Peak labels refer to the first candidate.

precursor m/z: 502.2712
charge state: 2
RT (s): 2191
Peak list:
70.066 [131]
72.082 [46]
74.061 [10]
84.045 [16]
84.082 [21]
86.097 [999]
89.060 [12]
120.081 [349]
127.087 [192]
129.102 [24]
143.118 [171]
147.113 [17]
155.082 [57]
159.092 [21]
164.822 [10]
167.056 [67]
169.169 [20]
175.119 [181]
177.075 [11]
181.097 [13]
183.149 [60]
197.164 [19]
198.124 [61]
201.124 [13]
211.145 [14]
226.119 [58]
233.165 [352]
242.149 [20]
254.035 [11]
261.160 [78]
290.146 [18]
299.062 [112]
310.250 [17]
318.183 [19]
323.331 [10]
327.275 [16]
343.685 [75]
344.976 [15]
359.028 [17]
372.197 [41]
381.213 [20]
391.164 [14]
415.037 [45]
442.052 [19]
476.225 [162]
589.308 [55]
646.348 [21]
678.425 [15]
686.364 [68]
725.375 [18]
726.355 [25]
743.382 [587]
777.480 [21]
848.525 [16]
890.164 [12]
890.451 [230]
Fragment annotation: 86.097 is imm L/I, 743.382 is y(6), 233.165 is a(2), 120.081 is imm F, 890.451 is y(7), 127.087 is int(GP-CO), 175.119 is y(1), 476.225 is y(3), 70.066 is imm P, 261.160 is b(2), 343.685 is y(5)++, 686.364 is y(5), 183.149 is int(PI-CO), 155.082 is int(GP), 589.308 is y(4), 372.197 is y(6)++, 726.355 is y(6)-NH3, 159.092 is imm W, 318.183 is b(3), 290.146 is y(2), 211.145 is int(PI)
Call: IFGPIWN[+0.9840]R
Estimated confidence: near certain, 99%
Elemental formula: C49H70N12O11
Calculated mass: 1002.5287 Da
Matched intensity: 79%
Bond coverage: 7 of 7

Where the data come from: Source organism: Homo sapiens. Experimental condition: run type: fraction series; strain: MHCC97H; material: cells; health: hepatocellular carcinoma; method: Q Exactive, data-dependent LC-MS/MS; fraction: fraction 18. Note that fragmentation was by HCD.